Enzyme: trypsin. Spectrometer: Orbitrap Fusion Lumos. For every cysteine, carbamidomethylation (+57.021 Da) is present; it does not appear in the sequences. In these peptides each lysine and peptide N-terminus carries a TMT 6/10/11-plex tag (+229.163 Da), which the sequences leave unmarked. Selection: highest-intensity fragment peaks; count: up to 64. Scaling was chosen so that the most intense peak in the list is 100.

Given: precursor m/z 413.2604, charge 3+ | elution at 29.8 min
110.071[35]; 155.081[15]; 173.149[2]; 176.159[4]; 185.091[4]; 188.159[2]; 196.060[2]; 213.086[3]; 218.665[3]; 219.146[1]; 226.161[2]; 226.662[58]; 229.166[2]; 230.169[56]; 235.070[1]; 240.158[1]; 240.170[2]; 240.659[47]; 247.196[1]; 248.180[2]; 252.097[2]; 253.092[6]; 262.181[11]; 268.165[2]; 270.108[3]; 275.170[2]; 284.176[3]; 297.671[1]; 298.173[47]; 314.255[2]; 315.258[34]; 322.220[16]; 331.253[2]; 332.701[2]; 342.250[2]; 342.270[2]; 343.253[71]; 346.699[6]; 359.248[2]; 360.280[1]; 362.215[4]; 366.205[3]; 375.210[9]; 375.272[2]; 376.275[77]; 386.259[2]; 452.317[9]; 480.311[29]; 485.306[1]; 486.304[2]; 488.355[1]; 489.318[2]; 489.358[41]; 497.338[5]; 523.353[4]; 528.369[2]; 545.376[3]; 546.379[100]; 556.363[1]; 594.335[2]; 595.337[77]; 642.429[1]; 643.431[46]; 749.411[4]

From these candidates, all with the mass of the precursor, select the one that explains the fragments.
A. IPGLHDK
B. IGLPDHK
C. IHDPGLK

C

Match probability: 99%
Assigned peaks: imm H (110.07); int. PG (155.08); int. DP-CO (185.09); int. DP (213.09); cleaved tag (230.17); b2++ (240.66); int. HD (253.09); int. PGL (268.17); int. DPG (270.11); b3++ (298.17); a1 (315.26); y4++ (322.22); b1 (343.25); b4++ (346.70); y1-NH3 (359.25); b5-H2O++ (366.21); b5++ (375.21); y1 (376.28); a2 (452.32); b2 (480.31); y2 (489.36); y3-H2O (528.37); y3 (546.38); b3 (595.34); y4 (643.43); b5 (749.41)